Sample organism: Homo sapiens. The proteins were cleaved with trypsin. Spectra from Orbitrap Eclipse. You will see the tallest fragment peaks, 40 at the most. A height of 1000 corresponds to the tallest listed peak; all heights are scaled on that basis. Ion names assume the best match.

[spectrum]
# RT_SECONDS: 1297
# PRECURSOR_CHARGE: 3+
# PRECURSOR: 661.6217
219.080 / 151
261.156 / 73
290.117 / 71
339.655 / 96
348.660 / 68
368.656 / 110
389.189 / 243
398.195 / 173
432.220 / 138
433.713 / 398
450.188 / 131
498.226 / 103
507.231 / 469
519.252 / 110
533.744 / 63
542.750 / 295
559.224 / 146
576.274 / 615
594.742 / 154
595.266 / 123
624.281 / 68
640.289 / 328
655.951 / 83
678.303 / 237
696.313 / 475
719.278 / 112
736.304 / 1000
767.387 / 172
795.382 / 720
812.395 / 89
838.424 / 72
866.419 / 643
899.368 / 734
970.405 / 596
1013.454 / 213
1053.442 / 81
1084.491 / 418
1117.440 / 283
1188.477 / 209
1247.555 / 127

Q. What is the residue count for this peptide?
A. Peptide length = 18 residues.

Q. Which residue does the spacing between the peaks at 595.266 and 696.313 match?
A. A residue mass of 101.048, that of threonine (T), matches the observed gap of 101.047.

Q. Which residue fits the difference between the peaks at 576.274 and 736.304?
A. They sit 160.030 apart, and that matches cysteine (C) with carbamidomethylation (residue mass 160.031).

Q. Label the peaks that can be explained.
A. y(2) +NK (261.156) | y(4) +GN (432.220) | y(5) +S (519.252) | y(6) +G (576.274) | y(7) +C(+57.02) (736.304) | y(7)++ (368.656) | y(8) +Y (899.368) | y(8)++ (450.188) | y(9) +A (970.405) | y(10) +M(+15.99) (1117.440) | y(10)++ (559.224) | y(11) +A (1188.477) | y(11)++ (594.742) | b(5) (595.266) | b(6) +T (696.313) | b(6)++ (348.660) | b(7) +V (795.382) | b(7)++ (398.195) | b(8) +A (866.419) | b(8)++ (433.713) | b(9) +M(+15.99) (1013.454) | b(9)++ (507.231) | b(10) +A (1084.491) | b(10)++ (542.750) | b(11) +Y (1247.555) | b(11)++ (624.281) | y(7)-NH3 (719.278) | y(10)-CH4SO (1053.442) | b(6)-H2O (678.303) | b(6)-H2O++ (339.655) | b(7)-H2O++ (389.189) | b(9)-H2O++ (498.226) | b(10)-H2O++ (533.744) | a(7) (767.387) | a(8) (838.424) | parent-CH4SO+++ (640.289) | parent-NH3+++ (655.951) | int AM(+15.99) (219.080) | int AM(+15.99)A (290.117)

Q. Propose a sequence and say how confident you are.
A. RSGMYTVAM(+15.99)AYC(+57.02)GSGNNK, 0.99

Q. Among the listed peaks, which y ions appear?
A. y2, y4, y5, y6, y7, y8, y9, y10 and y11.